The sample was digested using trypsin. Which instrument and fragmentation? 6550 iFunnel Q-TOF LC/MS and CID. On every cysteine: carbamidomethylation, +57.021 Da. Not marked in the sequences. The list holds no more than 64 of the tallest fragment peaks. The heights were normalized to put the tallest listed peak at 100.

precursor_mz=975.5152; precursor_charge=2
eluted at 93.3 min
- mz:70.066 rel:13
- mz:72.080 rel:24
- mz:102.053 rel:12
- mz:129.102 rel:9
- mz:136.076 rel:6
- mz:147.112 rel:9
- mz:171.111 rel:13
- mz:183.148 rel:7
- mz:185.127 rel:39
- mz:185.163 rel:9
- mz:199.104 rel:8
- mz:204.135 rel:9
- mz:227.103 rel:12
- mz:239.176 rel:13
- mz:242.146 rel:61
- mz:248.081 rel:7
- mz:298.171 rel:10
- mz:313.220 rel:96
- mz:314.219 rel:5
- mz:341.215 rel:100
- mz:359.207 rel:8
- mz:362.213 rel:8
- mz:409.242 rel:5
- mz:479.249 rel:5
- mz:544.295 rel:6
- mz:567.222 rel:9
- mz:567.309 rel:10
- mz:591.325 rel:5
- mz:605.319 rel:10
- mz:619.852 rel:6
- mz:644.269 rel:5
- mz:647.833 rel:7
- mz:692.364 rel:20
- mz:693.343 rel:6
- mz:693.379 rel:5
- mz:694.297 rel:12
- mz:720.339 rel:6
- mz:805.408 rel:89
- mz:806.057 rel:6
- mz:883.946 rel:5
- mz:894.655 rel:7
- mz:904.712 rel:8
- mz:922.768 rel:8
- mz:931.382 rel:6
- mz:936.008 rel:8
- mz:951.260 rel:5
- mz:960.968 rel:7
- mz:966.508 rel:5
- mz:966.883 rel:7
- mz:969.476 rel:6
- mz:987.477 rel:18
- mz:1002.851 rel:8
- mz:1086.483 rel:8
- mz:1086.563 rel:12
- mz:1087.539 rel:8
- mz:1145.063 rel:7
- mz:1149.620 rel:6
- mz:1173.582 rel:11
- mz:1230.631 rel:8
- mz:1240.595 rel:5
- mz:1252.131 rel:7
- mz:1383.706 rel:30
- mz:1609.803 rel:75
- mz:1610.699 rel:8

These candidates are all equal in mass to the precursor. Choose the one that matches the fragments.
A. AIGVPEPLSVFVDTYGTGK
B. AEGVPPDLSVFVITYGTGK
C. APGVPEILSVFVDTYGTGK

Option A: AIGVPEPLSVFVDTYGTGK.

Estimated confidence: 0.99
Assignments: 341.215: b4; 313.220: a4; 805.408: y15(2+); 1609.803: y15; 242.146: b3; 185.127: b2; 1383.706: y13; 72.080: imm V; 692.364: y13(2+); 987.477: y9; 171.111: int(IG); 70.066: imm P; 102.053: imm E; 227.103: int(PE); 1086.563: y10; 1173.582: y11; 567.309: b6; 204.135: y2; 147.112: y1; 129.102: y1-H2O; 969.476: y9-H2O; 136.076: imm Y; 966.508: p-H2O(2+)